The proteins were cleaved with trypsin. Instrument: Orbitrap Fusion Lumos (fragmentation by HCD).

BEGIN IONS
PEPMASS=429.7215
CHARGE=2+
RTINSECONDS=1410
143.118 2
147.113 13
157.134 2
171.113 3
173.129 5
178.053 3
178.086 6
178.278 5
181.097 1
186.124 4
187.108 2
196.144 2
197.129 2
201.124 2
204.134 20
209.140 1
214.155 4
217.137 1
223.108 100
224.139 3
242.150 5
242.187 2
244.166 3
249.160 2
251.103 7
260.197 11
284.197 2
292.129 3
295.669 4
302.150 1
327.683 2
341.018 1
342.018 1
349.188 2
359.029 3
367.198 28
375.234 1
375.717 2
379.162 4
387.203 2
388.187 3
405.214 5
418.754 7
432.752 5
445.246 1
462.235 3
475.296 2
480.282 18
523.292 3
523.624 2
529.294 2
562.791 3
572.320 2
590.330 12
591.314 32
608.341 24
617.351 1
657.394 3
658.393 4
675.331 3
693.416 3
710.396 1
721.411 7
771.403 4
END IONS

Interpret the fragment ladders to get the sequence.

The neutral mass is 857.428 Da for the 2+ precursor at m/z 429.7215.

y series | from C-terminus | start H2O + H+ (19.018):
y1 147.113: +128.095 = K
y2 204.134: +57.021 = G
y3 367.198: +163.064 = Y
y4 480.282: +113.084 = L/I
y5 608.341: +128.059 = Q
y6 771.403: +163.062 = Y
MH+ minus the last y ion: 87.03 = S

Series: b; read from: N-terminus; start: a proton (1.007):
b2 251.103: +250.096 = a gap, perhaps S + Y
b3 379.162: +128.059 = Q

Result: SYQLYGK, 857.428 Da (calculated). The mass differences alone cannot distinguish L from I.

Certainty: high, 99%
Interpreted peaks: [(147.11, "y1"), (186.12, "y2-H2O"), (187.11, "y2-NH3"), (204.13, "y2"), (214.16, "int(QL-CO)"), (223.11, "a2"), (242.15, "int(QL)"), (251.10, "b2"), (292.13, "int(YQ)"), (349.19, "y3-H2O"), (367.20, "y3"), (379.16, "b3"), (405.21, "int(YQL)"), (462.24, "int(QLYG)"), (480.28, "y4"), (591.31, "y5-NH3"), (608.34, "y5"), (771.40, "y6")]